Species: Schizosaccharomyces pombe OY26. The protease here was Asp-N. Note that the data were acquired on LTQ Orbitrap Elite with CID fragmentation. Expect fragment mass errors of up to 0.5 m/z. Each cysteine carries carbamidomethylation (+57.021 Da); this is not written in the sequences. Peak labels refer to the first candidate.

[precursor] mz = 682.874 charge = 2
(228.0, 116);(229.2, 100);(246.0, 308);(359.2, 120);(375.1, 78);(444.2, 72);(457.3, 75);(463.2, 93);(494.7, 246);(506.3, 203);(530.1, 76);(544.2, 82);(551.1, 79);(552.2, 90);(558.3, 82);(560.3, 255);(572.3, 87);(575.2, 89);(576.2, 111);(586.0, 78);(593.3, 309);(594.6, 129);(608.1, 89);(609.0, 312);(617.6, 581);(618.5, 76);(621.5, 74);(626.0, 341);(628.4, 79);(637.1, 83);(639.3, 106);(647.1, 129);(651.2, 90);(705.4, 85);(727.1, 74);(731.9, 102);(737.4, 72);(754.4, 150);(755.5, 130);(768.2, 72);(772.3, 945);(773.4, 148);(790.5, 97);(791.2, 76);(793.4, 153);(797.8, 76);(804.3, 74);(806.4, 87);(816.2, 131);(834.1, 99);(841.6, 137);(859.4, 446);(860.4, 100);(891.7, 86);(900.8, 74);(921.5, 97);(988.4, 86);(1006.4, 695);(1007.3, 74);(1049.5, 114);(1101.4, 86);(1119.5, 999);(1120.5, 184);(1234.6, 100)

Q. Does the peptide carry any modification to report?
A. No, none.

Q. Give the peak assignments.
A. 246.0 y2 | 359.2 y3 | 506.3 y4 | 593.3 y5 | 793.4 y7 | 921.5 y8 | 1049.5 y9 | 444.2 b4 | 572.3 b5 | 772.3 b7 | 859.4 b8 | 1006.4 b9 | 1119.5 b10 | 560.3 b10++ | 617.6 b11++ | 228.0 y2-H2O | 575.2 y5-H2O | 576.2 y5-NH3 | 754.4 b7-H2O | 988.4 b9-H2O | 544.2 a5 | 773.4 b7 isotope | 860.4 b8 isotope | 1007.3 b9 isotope | 1120.5 b10 isotope

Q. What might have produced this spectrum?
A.
* DSLKQSLSFINL [very strong]

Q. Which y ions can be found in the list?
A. y2, y3, y4, y5, y7, y8 and y9.